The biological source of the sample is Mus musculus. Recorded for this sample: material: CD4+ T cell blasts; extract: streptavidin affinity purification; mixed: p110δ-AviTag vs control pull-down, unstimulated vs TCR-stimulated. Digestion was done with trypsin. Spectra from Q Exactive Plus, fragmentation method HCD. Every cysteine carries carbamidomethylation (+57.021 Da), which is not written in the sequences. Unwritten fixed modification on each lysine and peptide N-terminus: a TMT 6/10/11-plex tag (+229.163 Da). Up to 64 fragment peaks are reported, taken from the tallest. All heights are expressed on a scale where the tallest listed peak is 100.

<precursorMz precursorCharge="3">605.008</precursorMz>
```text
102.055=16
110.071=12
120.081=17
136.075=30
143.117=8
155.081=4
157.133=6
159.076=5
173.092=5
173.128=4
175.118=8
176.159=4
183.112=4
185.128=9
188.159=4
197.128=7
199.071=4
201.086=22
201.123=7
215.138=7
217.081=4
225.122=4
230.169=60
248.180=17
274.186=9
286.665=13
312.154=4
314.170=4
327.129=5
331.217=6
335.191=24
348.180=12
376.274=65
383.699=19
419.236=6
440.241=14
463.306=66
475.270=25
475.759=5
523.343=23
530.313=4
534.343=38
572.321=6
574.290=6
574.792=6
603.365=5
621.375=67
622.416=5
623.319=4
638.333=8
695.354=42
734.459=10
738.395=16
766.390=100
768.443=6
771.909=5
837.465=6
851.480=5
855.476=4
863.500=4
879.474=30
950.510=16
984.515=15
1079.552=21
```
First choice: TGSYGALAEISASK
Chance of being right: 99%
Monoisotopic mass: 1812.0035 Da
Cleavages seen: 12 of 13
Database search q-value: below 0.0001
Protein's organism: Mus musculus
Measured neutral mass: 1812.002 Da
Annotated peaks: {"102.055": "E immonium", "136.075": "Y immonium", "157.133": "int AL-CO", "159.076": "int SA", "173.092": "int AE-CO", "173.128": "int IS-CO", "183.112": "int IS-H2O", "185.128": "int AL", "201.086": "int AE", "201.123": "int IS", "230.169": "whole tag", "314.170": "int LAE", "331.217": "b1", "376.274": "y1", "463.306": "y2", "475.270": "b3", "534.343": "y3", "603.365": "y4-H2O", "621.375": "y4", "638.333": "b4", "695.354": "b5", "734.459": "y5", "738.395": "a6", "766.390": "b6", "851.480": "a7", "863.500": "y6", "879.474": "b7", "950.510": "b8", "1079.552": "b9"}